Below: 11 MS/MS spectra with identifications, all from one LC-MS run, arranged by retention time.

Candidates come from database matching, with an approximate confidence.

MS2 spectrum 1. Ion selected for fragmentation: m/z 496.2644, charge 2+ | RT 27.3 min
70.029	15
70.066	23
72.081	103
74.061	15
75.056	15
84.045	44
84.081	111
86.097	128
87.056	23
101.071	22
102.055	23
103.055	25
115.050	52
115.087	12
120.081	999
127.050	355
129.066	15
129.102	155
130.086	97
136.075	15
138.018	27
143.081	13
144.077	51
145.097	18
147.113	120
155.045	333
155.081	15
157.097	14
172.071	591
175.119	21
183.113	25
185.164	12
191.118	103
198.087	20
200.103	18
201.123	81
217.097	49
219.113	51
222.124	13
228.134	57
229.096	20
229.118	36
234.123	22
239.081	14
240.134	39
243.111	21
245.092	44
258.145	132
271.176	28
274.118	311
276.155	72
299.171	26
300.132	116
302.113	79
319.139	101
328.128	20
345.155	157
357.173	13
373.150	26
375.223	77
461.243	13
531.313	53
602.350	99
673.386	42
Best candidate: GNFAAGVVEK - 0.99
Monoisotopic mass: 990.5134 Da; Share of listed intensity explained: 69%; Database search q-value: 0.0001; Stretches of unproven order: G1-N2, G6-V7
Matched peaks:
m/z 72.081: Imm-V
m/z 84.045: Imm-E-H2O
m/z 84.081: Imm-K-NH3
m/z 87.056: Imm-N
m/z 101.071: int AG-CO
m/z 102.055: Imm-E
m/z 115.087: int AA-CO
m/z 120.081: Imm-F
m/z 129.066: int AG
m/z 129.102: y1-H2O
m/z 130.086: y1-NH3
m/z 143.081: int AA
m/z 144.077: a2
m/z 147.113: y1
m/z 155.045: b2-NH3
m/z 157.097: int GV
m/z 172.071: b2
m/z 191.118: int FA-CO
m/z 200.103: int AAG
m/z 201.123: int VE-CO
m/z 219.113: int FA
m/z 228.134: int AGV
m/z 229.118: int VE
m/z 258.145: y2-H2O
m/z 276.155: y2
m/z 299.171: int AAGV
m/z 302.113: b3-NH3
m/z 319.139: b3
m/z 373.150: b4-NH3
m/z 375.223: y3
m/z 531.313: y5
m/z 602.350: y6
m/z 673.386: y7

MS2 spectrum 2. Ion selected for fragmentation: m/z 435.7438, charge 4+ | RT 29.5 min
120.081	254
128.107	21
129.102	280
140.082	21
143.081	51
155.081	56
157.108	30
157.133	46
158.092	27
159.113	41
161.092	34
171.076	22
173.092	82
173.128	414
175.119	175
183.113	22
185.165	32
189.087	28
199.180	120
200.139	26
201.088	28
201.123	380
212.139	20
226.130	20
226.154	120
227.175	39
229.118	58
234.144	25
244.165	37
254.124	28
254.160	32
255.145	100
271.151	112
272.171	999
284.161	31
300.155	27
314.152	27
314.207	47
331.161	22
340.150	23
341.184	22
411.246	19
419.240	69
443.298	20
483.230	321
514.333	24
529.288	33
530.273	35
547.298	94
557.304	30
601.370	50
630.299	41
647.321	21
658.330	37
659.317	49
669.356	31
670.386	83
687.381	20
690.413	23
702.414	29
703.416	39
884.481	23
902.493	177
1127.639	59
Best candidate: AEDLALPKPDKTNISK - 0.90
Monoisotopic mass: 1738.9465 Da; Share of listed intensity explained: 13%; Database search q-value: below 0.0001; Stretches of unproven order: A1-E2, D3-L6, P7-K8, P9-D10, K11-I14, S15-K16
Matched peaks:
m/z 129.102: y1-H2O
m/z 173.092: a2
m/z 201.088: b2
m/z 234.144: y2
m/z 690.413: y6
m/z 884.481: y8-H2O
m/z 902.493: y8
m/z 1127.639: y10
Probable co-eluting peptide: RNPDFQQFPR, charge 3, m/z 435.55; its peaks: y1 175.119, b2 271.151, y2 272.171, y3 419.240, b4 483.230, y4 547.298, b5 630.299

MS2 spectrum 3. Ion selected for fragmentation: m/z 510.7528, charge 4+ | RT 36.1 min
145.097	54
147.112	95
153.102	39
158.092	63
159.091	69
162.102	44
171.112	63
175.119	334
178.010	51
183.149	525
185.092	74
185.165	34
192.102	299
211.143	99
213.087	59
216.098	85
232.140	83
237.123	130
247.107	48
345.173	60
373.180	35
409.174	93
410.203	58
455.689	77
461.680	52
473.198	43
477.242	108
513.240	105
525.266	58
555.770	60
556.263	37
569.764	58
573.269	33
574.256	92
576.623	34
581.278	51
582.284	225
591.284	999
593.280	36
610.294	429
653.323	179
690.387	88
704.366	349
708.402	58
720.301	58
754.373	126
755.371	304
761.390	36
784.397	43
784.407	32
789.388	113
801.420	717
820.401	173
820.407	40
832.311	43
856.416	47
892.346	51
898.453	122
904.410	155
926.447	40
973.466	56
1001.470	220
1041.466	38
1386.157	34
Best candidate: TPDGEFRDIAHPINSNTR - 0.90
Monoisotopic mass: 2038.9821 Da; Share of listed intensity explained: 35%; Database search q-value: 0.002; Stretches of unproven order: T1-H11, S15-T17
Matched peaks:
m/z 158.092: y1-NH3
m/z 171.112: a2
m/z 175.119: y1
m/z 373.180: y3-NH3
m/z 477.242: y4
m/z 573.269: y5-H2O
m/z 574.256: y5-NH3
m/z 591.284: y5
m/z 704.366: y6
m/z 784.397: y7-NH3
m/z 801.420: y7

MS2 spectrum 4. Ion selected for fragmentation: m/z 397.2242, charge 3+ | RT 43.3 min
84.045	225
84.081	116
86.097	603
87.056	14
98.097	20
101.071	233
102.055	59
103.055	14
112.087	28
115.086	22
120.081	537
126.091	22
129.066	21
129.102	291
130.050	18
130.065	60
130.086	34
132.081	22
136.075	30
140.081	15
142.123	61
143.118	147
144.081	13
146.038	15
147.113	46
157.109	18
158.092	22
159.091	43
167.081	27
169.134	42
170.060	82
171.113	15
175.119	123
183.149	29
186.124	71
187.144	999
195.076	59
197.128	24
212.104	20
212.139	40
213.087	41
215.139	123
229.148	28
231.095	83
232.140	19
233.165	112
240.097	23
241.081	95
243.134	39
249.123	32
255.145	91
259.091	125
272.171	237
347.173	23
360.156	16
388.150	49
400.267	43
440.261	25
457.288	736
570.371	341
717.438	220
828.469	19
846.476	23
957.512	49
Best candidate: TLEEFLGKPR - 0.99
Monoisotopic mass: 1188.6503 Da; Share of listed intensity explained: 77%; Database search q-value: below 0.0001; Stretches of unproven order: T1-L2
Matched peaks:
m/z 84.045: Imm-E-H2O
m/z 84.081: Imm-K-NH3
m/z 86.097: Imm-L/I
m/z 102.055: Imm-E
m/z 112.087: Imm-R-NH3
m/z 120.081: Imm-F
m/z 143.118: int LG-CO
m/z 157.109: y1-H2O
m/z 158.092: y1-NH3
m/z 171.113: int LG
m/z 175.119: y1
m/z 186.124: int GK
m/z 187.144: a2
m/z 197.128: b2-H2O
m/z 215.139: b2
m/z 229.148: y4++
m/z 231.095: int EE-CO
m/z 241.081: int EE-H2O
m/z 243.134: int LE
m/z 255.145: y2-NH3
m/z 259.091: int EE
m/z 272.171: y2
m/z 400.267: y3
m/z 440.261: y4-NH3
m/z 457.288: y4
m/z 570.371: y5
m/z 717.438: y6
m/z 828.469: y7-H2O
m/z 846.476: y7
m/z 957.512: y8-H2O

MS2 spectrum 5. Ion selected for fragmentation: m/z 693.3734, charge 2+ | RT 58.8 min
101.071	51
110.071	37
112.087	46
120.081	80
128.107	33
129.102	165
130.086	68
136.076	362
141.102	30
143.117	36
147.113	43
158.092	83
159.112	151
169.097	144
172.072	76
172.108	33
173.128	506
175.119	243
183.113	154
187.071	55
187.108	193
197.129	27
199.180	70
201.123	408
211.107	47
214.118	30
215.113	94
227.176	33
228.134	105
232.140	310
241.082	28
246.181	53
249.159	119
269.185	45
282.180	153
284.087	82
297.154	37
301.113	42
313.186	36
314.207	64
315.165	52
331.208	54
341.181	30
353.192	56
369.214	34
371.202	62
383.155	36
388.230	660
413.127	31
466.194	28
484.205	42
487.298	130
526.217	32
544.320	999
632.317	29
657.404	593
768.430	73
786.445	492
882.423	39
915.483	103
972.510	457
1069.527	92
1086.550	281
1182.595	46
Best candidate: VSLNGEELGVGVGR - 0.99
Monoisotopic mass: 1384.7310 Da; Share of listed intensity explained: 79%; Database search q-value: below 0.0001; Stretches of unproven order: V1-S2
Matched peaks:
m/z 112.087: Imm-R-NH3
m/z 158.092: y1-NH3
m/z 159.112: a2
m/z 169.097: b2-H2O
m/z 172.072: int NG
m/z 173.128: int SL-CO
m/z 175.119: y1
m/z 183.113: int SL-H2O
m/z 187.071: int GE
m/z 187.108: b2
m/z 201.123: int SL
m/z 214.118: int GVG
m/z 215.113: y2-NH3
m/z 228.134: int LN
m/z 232.140: y2
m/z 282.180: b3-H2O
m/z 297.154: int SLN-H2O
m/z 301.113: int NGE
m/z 313.186: int GVGV
m/z 315.165: int SLN
m/z 331.208: y3
m/z 371.202: y4-NH3
m/z 388.230: y4
m/z 487.298: y5
m/z 544.320: y6
m/z 657.404: y7
m/z 768.430: y8-H2O
m/z 786.445: y8
m/z 882.423: b9-NH3
m/z 915.483: y9
m/z 972.510: y10
m/z 1069.527: y11-NH3
m/z 1086.550: y11

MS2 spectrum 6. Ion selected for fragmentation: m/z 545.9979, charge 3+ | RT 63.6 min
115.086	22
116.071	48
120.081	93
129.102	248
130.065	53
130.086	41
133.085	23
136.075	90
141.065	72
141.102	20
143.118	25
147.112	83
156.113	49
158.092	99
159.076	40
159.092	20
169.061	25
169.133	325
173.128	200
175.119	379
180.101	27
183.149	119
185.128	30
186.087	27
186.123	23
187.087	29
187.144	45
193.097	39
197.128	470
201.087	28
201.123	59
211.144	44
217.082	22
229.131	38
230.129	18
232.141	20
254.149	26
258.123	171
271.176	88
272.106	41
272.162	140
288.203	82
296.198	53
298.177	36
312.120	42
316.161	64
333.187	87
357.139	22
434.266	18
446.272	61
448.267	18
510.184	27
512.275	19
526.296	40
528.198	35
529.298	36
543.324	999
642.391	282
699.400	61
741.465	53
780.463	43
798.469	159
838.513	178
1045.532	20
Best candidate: KLAESLGVPVVPISAR - 0.99
Monoisotopic mass: 1634.9719 Da; Share of listed intensity explained: 73%; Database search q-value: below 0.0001; Stretches of unproven order: K1-S5, S14-A15
Matched peaks:
m/z 141.065: int SA-H2O
m/z 158.092: y1-NH3
m/z 159.076: int SA
m/z 169.133: int VP-CO
m/z 173.128: int SL-CO
m/z 175.119: y1
m/z 183.149: int PI-CO
m/z 185.128: int LA
m/z 197.128: int VP
m/z 201.087: int AE
m/z 201.123: int SL
m/z 211.144: int PI
m/z 217.082: int ES
m/z 229.131: y2-NH3
m/z 254.149: int GVP
m/z 272.162: y5++
m/z 296.198: b3-NH3
m/z 298.177: int PIS
m/z 316.161: y3-NH3
m/z 333.187: y3
m/z 446.272: y4
m/z 448.267: b9++
m/z 512.275: b5-NH3
m/z 526.296: y5-NH3
m/z 529.298: b5
m/z 543.324: y5
m/z 642.391: b6
m/z 699.400: b7
m/z 741.465: y7
m/z 780.463: b8-H2O
m/z 798.469: b8
m/z 838.513: y8

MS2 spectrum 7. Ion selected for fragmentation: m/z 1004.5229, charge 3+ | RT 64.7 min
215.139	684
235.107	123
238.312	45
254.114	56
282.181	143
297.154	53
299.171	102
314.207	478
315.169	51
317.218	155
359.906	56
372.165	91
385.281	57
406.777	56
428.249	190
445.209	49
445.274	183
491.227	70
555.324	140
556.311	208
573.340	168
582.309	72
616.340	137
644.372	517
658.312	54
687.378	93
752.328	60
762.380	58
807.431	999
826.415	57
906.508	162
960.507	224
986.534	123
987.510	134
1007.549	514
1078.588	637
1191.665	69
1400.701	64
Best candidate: TIVVTSSGAEEGKSTTASNLATVYAQQGLK - 0.90
Monoisotopic mass: 3010.5459 Da; Share of listed intensity explained: 78%; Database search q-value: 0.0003; Stretches of unproven order: T1-I2, V4-N19, G28-K30
Matched peaks:
m/z 215.139: b2
m/z 235.107: int YA
m/z 297.154: int EGK-H2O
m/z 299.171: int NLA
m/z 314.207: b3
m/z 315.169: int EGK
m/z 317.218: y3
m/z 428.249: y4-NH3
m/z 445.274: y4
m/z 491.227: int YAQQ
m/z 556.311: y5-NH3
m/z 573.340: y5
m/z 644.372: y6
m/z 807.431: y7
m/z 906.508: y8
m/z 960.507: y19-H2O++
m/z 1007.549: y9
m/z 1078.588: y10
m/z 1191.665: y11

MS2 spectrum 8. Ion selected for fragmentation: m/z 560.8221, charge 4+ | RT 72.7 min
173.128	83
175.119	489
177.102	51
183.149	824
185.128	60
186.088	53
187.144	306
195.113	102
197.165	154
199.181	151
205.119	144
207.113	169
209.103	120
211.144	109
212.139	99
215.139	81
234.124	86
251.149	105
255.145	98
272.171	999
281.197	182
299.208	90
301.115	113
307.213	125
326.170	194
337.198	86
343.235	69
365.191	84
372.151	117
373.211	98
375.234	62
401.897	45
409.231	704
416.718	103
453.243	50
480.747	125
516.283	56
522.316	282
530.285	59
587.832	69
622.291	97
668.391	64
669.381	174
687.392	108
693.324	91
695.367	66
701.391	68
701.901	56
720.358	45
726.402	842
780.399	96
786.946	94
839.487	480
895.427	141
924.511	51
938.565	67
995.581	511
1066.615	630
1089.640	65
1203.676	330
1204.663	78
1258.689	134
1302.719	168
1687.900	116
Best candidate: KTLPIDGQALHAGVLGFIHPR - 0.99
Monoisotopic mass: 2239.2590 Da; Share of listed intensity explained: 76%; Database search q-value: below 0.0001; Stretches of unproven order: K1-L3, P4-I5, G7-A9
Matched peaks:
m/z 175.119: y1
m/z 183.149: int LP-CO
m/z 185.128: int AL
m/z 186.088: int GQ
m/z 187.144: int TL-CO
m/z 205.119: y3++
m/z 209.103: int HA
m/z 211.144: int LP
m/z 212.139: b2-H2O
m/z 215.139: int TL
m/z 251.149: int LH
m/z 255.145: y2-NH3
m/z 272.171: y2
m/z 301.115: int DGQ
m/z 326.170: int PID
m/z 343.235: b3
m/z 365.191: int HAGV
m/z 372.151: int DGQA
m/z 401.897: y11+++
m/z 409.231: y3
m/z 522.316: y4
m/z 587.832: b11++
m/z 668.391: b6
m/z 669.381: y5
m/z 701.391: b14++
m/z 726.402: y6
m/z 786.946: y15++
m/z 839.487: y7
m/z 924.511: b9
m/z 938.565: y8
m/z 995.581: y9
m/z 1066.615: y10
m/z 1203.676: y11
m/z 1302.719: b13
m/z 1687.900: y16

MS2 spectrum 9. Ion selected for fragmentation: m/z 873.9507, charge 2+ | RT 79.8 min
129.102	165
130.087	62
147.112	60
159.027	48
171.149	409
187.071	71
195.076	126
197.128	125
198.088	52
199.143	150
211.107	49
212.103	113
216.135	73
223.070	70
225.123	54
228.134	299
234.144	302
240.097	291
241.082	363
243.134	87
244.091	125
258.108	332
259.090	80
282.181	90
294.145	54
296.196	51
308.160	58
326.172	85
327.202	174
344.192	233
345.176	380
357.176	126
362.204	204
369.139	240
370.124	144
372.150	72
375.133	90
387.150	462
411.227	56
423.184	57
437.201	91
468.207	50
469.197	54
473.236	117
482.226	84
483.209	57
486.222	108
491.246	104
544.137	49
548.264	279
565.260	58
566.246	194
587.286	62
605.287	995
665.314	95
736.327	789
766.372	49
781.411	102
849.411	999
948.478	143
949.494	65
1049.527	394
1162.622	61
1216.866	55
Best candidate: VVQEELTVLMGGEQSK - 0.99
Monoisotopic mass: 1745.8870 Da; Share of listed intensity explained: 80%; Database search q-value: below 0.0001; Stretches of unproven order: E4-L6
Matched peaks:
m/z 129.102: y1-H2O
m/z 130.087: y1-NH3
m/z 147.112: y1
m/z 171.149: a2
m/z 187.071: int GE
m/z 199.143: b2
m/z 216.135: y2-H2O
m/z 225.123: int EL-H2O
m/z 228.134: int VQ
m/z 234.144: y2
m/z 240.097: int QE-H2O
m/z 241.082: int EE-H2O
m/z 243.134: int EL
m/z 244.091: int GGE
m/z 258.108: int QE
m/z 259.090: int EE
m/z 327.202: b3
m/z 344.192: y3-H2O
m/z 345.176: y3-NH3
m/z 357.176: int VQE
m/z 362.204: y3
m/z 369.139: int QEE-H2O
m/z 372.150: int GGEQ
m/z 375.133: int MGGE
m/z 387.150: int QEE
m/z 473.236: y4-H2O
m/z 491.246: y4
m/z 548.264: y5
m/z 605.287: y6
m/z 736.327: y7
m/z 766.372: y14-NH3++
m/z 781.411: b7-H2O
m/z 849.411: y8
m/z 948.478: y9
m/z 1049.527: y10

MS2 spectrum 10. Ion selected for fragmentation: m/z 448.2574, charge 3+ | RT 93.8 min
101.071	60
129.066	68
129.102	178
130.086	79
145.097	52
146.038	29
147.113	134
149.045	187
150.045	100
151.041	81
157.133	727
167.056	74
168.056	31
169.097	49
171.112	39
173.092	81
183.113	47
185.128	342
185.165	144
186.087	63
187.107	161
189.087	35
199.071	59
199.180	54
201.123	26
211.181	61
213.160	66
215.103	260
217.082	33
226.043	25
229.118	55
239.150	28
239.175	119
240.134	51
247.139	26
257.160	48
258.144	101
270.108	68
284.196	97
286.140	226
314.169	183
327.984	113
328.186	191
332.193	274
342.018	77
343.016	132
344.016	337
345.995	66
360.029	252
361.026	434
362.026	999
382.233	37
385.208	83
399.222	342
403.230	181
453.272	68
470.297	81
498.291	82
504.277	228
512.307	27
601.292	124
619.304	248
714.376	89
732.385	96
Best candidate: ALVDVILDTAGQK - 0.99
Monoisotopic mass: 1341.7504 Da; Share of listed intensity explained: 44%; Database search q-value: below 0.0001; Stretches of unproven order: A1-L2, G11-Q12
Matched peaks:
m/z 101.071: Imm-Q
m/z 129.102: y1-H2O
m/z 130.086: y1-NH3
m/z 147.113: y1
m/z 157.133: a2
m/z 185.128: b2
m/z 257.160: y2-H2O
m/z 258.144: y2-NH3
m/z 284.196: b3
m/z 314.169: int VDV
m/z 328.186: int LVD
m/z 332.193: y3
m/z 399.222: b4
m/z 403.230: y4
m/z 470.297: a5
m/z 498.291: b5
m/z 504.277: y5
m/z 601.292: y6-H2O
m/z 619.304: y6
m/z 714.376: y7-H2O
m/z 732.385: y7

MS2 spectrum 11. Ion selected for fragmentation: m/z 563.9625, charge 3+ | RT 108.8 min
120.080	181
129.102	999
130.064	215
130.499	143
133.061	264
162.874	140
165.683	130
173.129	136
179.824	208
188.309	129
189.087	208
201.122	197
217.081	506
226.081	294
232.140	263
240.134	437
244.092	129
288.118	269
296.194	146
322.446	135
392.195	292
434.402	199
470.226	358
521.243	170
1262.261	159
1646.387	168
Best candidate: TDAISILVNEIEKMN - 0.90
Monoisotopic mass: 1688.8655 Da; Share of listed intensity explained: 32%; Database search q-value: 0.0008; Stretches of unproven order: T1-D2, I4-I11, K13-M14
Matched peaks:
m/z 133.061: y1
m/z 189.087: a2
m/z 217.081: b2
m/z 288.118: b3
m/z 392.195: y3
m/z 470.226: b5-H2O
m/z 521.243: y4

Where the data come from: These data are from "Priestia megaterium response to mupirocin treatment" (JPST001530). Sample source (organism): Priestia megaterium NBRC 15308 = ATCC 14581. Recorded for this sample: strain: NBRC 15308 (ATCC 14581). The digest was prepared with trypsin. Instrument for these spectra: Q Exactive.